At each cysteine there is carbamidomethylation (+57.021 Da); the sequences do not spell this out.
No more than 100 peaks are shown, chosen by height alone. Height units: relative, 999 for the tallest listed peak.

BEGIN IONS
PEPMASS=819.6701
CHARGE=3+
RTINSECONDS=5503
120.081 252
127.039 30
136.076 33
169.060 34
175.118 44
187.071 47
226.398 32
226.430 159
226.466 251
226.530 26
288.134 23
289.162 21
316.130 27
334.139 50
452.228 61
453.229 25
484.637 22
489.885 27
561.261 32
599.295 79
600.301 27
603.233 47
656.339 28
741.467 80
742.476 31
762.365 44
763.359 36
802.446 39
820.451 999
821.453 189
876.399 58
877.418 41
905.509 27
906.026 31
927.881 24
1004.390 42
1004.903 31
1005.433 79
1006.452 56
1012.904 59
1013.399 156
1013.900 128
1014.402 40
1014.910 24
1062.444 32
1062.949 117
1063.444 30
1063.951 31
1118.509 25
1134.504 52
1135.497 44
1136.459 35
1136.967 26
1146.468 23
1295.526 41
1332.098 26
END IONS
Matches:
1) EGFVGNRCDQCEENYFYNR [confident]
Formula: C103H145N31O36S2 | Calculated monoisotopic mass: 2455.9910 Da | Share of listed intensity explained: 28% | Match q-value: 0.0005 | Precursor neutral mass: 2455.988 Da
Fragment ions: [(120.08, "imm(F)"), (136.08, "imm(Y)"), (169.06, "b2-H2O"), (175.12, "y1"), (187.07, "b2"), (289.16, "y2"), (316.13, "b3-H2O"), (334.14, "b3"), (452.23, "y3"), (453.23, "y3 iso1"), (599.30, "y4"), (600.30, "y4 iso1"), (762.37, "y5"), (876.40, "y6"), (1004.39, "y15-NH3++"), (1005.43, "y7"), (1012.90, "y15++"), (1062.44, "y16++"), (1134.50, "y8"), (1135.50, "y8 iso1"), (1146.47, "b10-NH3")]

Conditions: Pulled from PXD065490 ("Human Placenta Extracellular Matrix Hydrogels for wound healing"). Sampled organism(s): Homo sapiens. Recorded for this sample: material: decellularized placental extracellular matrix. Proteolysis: trypsin. MS/MS acquired on Orbitrap Exploris 480.